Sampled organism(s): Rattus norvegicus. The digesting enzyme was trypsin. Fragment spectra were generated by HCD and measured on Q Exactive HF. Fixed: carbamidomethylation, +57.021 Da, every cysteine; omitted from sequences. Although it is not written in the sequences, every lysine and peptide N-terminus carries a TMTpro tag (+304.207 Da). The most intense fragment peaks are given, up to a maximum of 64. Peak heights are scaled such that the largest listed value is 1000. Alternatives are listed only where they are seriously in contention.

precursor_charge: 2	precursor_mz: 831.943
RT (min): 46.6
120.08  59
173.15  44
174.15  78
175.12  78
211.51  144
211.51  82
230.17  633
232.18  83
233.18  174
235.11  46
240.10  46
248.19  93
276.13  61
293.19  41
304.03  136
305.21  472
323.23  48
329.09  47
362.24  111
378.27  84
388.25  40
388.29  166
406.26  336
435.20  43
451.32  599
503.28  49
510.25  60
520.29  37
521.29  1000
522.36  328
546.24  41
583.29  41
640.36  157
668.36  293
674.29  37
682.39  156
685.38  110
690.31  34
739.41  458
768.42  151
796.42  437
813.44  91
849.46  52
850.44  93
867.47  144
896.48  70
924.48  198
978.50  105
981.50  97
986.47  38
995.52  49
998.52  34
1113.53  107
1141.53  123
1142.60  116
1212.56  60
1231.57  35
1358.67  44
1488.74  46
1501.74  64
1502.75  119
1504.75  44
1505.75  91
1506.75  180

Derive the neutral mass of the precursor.
(m/z − 1.00728) × 2 = 1661.871 Da.

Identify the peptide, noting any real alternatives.
TDFQQGCAK
ID confidence: 99%

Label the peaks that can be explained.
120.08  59 immonium F
173.15  44 ?
174.15  78 ?
175.12  78 ?
211.51  144 ?
211.51  82 ?
230.17  633 ?
232.18  83 ?
233.18  174 ?
235.11  46 ?
240.10  46 ?
248.19  93 ?
276.13  61 internal-FQ
293.19  41 ?
304.03  136 ?
305.21  472 whole tag
323.23  48 ?
329.09  47 ?
362.24  111 ?
378.27  84 a1
388.25  40 ?
388.29  166 ?
406.26  336 b1
435.20  43 ?
451.32  599 y1
503.28  49 b2-H2O
510.25  60 ?
520.29  37 ?
521.29  1000 b2
522.36  328 y2
546.24  41 ?
583.29  41 ?
640.36  157 a3
668.36  293 b3
674.29  37 ?
682.39  156 y3
685.38  110 ?
690.31  34 ?
739.41  458 y4
768.42  151 a4
796.42  437 b4
813.44  91 ?
849.46  52 ?
850.44  93 y5-NH3
867.47  144 y5
896.48  70 a5
924.48  198 b5
978.50  105 y6-NH3
981.50  97 b6
986.47  38 ?
995.52  49 y6
998.52  34 ?
1113.53  107 a7
1141.53  123 b7
1142.60  116 y7
1212.56  60 b8
1231.57  35 ?
1358.67  44 ?
1488.74  46 ?
1501.74  64 ?
1502.75  119 ?
1504.75  44 ?
1505.75  91 ?
1506.75  180 ?

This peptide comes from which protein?
Persulfide dioxygenase ETHE1, mitochondrial (Ethe1, A6J903), residues 164 to 172.

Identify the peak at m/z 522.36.
The peak at m/z 522.36 comes from y2, that is, the last 2 residues (AK), charge 1+.